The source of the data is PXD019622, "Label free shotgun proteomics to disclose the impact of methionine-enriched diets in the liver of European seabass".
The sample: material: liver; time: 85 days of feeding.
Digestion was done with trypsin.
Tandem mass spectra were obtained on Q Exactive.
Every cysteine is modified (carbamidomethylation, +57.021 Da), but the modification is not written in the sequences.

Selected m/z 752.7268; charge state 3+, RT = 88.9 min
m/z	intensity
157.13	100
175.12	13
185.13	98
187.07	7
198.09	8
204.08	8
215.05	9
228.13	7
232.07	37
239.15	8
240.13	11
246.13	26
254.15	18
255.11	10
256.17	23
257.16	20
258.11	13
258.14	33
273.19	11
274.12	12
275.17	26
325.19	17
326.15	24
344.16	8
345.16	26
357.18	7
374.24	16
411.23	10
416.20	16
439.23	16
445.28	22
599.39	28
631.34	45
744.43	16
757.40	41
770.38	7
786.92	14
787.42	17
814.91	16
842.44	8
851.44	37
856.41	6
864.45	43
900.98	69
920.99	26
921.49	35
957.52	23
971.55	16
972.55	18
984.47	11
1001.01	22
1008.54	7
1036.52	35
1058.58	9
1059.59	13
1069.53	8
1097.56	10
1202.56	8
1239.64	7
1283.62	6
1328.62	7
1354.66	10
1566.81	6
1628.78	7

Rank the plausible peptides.
ALACIVDIRDEQQIGEAVQK - very strong, 99%

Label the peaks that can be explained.
a2 = 157.13, b2 = 185.13, int. GE = 187.07, int. AC-CO = 204.08, int. VQ = 228.13, int. AC = 232.07, int. CI-CO = 246.13, b3 = 256.17, y2-H2O = 257.16, int. EQ = 258.11, y2-NH3 = 258.14, int. CI = 274.12, y2 = 275.17, int. LAC = 345.16, int. GEAV = 357.18, y3 = 374.24, b4 = 416.20, y4 = 445.28, y6 = 631.34, y7 = 744.43, y13 2+ = 757.40, y14 2+ = 814.91, y15 2+ = 864.45, y16 2+ = 920.99, y16 2+ 13C = 921.49, y17 2+ = 1001.01, y18 2+ = 1036.52

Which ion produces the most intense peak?
At m/z 157.13 the ion is a2, which denotes the first 2 residues (AL), charge 1+, minus CO.